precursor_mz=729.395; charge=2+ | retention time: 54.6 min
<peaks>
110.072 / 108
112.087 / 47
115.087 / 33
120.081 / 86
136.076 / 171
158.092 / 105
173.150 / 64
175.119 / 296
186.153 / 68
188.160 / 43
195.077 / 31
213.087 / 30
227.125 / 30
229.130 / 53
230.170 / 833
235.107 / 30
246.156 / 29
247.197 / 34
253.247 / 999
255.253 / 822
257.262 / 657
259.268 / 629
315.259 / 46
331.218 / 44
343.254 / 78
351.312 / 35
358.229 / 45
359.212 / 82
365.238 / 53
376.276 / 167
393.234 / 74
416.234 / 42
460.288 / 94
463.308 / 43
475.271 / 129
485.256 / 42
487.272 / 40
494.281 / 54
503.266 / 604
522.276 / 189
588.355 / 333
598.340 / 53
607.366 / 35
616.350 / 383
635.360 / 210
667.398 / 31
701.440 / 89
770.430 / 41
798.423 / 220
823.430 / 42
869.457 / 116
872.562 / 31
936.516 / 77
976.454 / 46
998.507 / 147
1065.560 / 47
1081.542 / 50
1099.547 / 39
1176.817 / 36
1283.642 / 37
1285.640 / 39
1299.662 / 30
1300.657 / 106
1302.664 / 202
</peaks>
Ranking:
- (+229.16)-YELYAETLAR (confidence 0.99)
Modified residues: a TMT 6/10/11-plex tag on the N-terminus
Molecular formula: C64[13C]4H105N14[15N]O20
Theoretical neutral mass: 1456.7765 Da
Backbone bonds with an ion: 9 of 9
Observed mass: 1456.775 Da
Assigned peaks:
112.087,Imm-R-NH3
136.076,Imm-Y
158.092,y1-NH3
175.119,y1
229.130,y2-NH3
230.170,intact tag
246.156,y2
365.238,a1
393.234,b1
460.288,y4
494.281,a2
522.276,b2
607.366,a3
635.360,b3
770.430,a4
798.423,b4
823.430,y7
869.457,b5
936.516,y8
998.507,b6
1065.560,y9
1081.542,b7-H2O
1099.547,b7

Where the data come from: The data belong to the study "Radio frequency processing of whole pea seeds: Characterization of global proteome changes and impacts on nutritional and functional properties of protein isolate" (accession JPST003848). In terms of species, the sample is from Lathyrus oleraceus subsp. oleraceus. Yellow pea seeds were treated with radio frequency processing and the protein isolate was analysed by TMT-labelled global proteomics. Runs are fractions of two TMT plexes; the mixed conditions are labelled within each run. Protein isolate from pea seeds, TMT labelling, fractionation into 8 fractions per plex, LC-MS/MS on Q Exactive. Experimental condition: material: seed protein isolate. The protein sample was treated with trypsin for digestion. The instrument was Q Exactive.